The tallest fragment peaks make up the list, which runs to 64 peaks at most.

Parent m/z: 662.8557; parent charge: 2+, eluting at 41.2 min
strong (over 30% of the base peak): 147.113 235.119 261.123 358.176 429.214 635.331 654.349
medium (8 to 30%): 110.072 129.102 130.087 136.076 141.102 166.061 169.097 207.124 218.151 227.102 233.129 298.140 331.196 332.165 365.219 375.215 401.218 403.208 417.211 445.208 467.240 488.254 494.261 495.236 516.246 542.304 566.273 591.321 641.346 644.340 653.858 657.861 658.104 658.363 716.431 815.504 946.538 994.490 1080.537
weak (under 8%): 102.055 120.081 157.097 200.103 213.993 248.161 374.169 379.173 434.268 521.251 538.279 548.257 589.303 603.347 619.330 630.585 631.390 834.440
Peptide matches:
1) SPGHMVILNQTK - 99%
Elemental formula: C57H97N17O17S; Mass error: -0.0 ppm; Explained intensity: 20%; Bond coverage: 7 of 11; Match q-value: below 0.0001; Protein: SAFB-like transcription modulator (Sltm, Q8CH25); Location: 552-563; Protein's organism: Mus musculus; Residues whose order the peaks leave open: S1-G3, L8-Q10
Assignments: 654.349 is prec-NH3++ | 147.113 is y1 | 129.102 is y1-H2O | 110.072 is imm(H) | 130.087 is y1-NH3 | 946.538 is y8 | 542.304 is y9++ | 653.858 is prec-H2O++ | 815.504 is y7 | 716.431 is y6 | 157.097 is a2 | 603.347 is y5 | 379.173 is b4 | 248.161 is y2

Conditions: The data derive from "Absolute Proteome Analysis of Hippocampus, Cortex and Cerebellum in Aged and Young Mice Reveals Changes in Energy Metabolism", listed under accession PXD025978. Biological source: Mus musculus. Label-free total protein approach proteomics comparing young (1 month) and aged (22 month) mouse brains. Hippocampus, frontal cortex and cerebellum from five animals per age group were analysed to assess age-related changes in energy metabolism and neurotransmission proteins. Recorded for this sample: strain: C57BL/10J; extract: SDS lysate, MED FASP LysC and trypsin digest. Digestion protease: trypsin. Fragment spectra were generated by HCD and measured on Q Exactive HF.